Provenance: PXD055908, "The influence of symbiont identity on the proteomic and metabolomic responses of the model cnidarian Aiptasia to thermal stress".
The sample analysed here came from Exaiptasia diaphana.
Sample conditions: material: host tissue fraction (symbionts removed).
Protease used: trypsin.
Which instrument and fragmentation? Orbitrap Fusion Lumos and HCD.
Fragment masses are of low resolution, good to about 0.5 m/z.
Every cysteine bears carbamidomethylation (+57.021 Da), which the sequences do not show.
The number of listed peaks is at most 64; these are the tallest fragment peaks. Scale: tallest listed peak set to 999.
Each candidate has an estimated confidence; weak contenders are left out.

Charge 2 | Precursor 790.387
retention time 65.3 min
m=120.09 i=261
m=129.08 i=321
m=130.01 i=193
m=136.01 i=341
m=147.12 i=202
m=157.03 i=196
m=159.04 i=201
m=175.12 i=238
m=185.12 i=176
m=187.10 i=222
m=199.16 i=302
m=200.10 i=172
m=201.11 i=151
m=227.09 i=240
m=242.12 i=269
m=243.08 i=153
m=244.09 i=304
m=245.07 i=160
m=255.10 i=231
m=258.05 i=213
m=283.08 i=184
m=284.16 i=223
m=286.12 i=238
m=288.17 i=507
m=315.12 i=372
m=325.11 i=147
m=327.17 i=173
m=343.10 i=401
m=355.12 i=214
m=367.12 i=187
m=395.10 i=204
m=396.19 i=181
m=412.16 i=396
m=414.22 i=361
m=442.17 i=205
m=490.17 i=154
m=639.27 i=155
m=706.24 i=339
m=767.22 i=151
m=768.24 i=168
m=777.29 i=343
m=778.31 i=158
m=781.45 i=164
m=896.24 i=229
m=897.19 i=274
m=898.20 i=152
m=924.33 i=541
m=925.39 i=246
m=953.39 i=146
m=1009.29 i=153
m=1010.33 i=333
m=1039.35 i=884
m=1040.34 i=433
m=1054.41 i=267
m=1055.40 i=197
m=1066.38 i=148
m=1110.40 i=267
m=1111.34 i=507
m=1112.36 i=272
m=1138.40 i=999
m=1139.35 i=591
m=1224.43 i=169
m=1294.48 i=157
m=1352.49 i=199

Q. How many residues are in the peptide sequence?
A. Its length is 15 residues.

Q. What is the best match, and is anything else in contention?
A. VGEGVVDFASESDLR
Match confidence: confident, 99%

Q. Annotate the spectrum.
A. {"120.09": "F immonium", "129.08": "a2", "157.03": "b2", "175.12": "y1", "258.05": "a3", "286.12": "b3", "288.17": "y2", "315.12": "a4", "325.11": "b4-H2O", "343.10": "b4", "442.17": "b5", "490.17": "y4", "706.24": "y6", "777.29": "y7", "778.31": "y7 isotope", "781.45": "parent-H2O 2+", "924.33": "y8", "925.39": "y8 isotope", "1039.35": "y9", "1040.34": "y9 isotope", "1138.40": "y10", "1139.35": "y10 isotope", "1294.48": "y12"}

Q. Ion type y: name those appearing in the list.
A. y1, y2, y4, y6, y7, y8, y9, y10 and y12.

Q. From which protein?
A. RRM domain-containing protein (A0A913WTZ4), residues 148 to 162.